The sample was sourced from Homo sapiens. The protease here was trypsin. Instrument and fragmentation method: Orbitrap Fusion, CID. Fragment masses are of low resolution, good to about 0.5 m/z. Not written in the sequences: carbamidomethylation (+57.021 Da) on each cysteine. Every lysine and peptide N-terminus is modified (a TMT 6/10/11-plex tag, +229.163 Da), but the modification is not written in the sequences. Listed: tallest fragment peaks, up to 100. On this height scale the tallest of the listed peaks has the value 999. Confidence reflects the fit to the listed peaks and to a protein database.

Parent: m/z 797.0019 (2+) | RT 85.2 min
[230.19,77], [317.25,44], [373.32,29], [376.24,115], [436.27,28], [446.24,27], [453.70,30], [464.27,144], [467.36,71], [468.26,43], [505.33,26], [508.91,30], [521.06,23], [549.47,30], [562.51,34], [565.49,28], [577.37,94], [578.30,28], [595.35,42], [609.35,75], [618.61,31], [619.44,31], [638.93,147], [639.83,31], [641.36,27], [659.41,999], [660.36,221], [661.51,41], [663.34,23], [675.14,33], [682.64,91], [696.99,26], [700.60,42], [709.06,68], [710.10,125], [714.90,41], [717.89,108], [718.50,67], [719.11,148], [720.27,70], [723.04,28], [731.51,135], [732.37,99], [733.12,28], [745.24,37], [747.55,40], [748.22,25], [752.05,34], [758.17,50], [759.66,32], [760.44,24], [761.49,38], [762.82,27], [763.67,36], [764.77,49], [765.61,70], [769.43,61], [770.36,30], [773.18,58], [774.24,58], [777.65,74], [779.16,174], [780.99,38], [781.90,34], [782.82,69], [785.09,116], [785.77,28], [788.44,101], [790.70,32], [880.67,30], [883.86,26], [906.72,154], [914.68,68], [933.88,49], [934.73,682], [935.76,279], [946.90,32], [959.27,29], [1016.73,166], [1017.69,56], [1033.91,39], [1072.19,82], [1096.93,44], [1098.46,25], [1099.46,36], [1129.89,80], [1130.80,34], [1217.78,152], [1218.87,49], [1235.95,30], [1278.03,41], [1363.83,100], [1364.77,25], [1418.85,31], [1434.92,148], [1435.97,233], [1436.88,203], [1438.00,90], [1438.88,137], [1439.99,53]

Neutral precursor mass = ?
1591.989 Da, where the mass equals 2 times (m/z − 1.00728).

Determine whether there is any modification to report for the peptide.
No, none.

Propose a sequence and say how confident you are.
SFLKPGEK (99%)

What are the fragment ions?
b1 317.25, y1 376.24, a2 436.27, b2-H2O 446.24, b2 464.27, y2 505.33, a3 549.47, b3 577.37, b3 isotope 578.30, y7^2+ 638.93, y4-H2O 641.36, y4 659.41, y4 isotope 660.36, b4 934.73, b4 isotope 935.76, y5 1016.73, y5 isotope 1017.69, b7 1217.78, b7 isotope 1218.87

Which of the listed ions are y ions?
y1, y2, y4, y5 and y7.

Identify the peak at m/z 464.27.
m/z 464.27 is due to b2, that is, the first 2 residues (SF), charge 1+.

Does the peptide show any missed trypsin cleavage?
No.

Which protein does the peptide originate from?
Paraspeckle component 1 (PSPC1, Q8WXF1), residues 69 to 76.